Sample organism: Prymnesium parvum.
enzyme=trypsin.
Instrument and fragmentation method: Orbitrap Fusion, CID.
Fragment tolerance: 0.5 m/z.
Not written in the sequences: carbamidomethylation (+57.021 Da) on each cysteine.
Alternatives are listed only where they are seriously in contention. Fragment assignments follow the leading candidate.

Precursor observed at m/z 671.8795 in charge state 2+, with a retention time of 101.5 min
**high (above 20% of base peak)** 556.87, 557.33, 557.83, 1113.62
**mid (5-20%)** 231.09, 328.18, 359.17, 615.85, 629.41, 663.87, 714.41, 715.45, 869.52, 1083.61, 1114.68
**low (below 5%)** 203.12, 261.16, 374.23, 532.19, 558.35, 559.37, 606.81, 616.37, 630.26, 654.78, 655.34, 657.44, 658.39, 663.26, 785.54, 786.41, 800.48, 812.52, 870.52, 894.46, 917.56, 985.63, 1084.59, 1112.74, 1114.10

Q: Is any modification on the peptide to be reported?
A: None.

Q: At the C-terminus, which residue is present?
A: K = lysine.

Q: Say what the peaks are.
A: 261.16 y3 +GGK, 374.23 y4 +L, 657.44 y7 +GLL, 714.41 y8 +G, 785.54 y9 +A, 1112.74 y12 +PVM, 556.87 y12^2+, 231.09 b2 +MV, 328.18 b3 +P, 629.41 b6 +VMA, 203.12 a2, 715.45 a8

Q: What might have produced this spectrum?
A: MVPVMAGGLLLGGK [secure]

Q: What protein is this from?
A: Solute carrier family 35 member B1 (AB1Y20_015239, A0AB34JX87), residues 113 to 126.

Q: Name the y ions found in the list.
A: y3, y4, y7, y8, y9 and y12.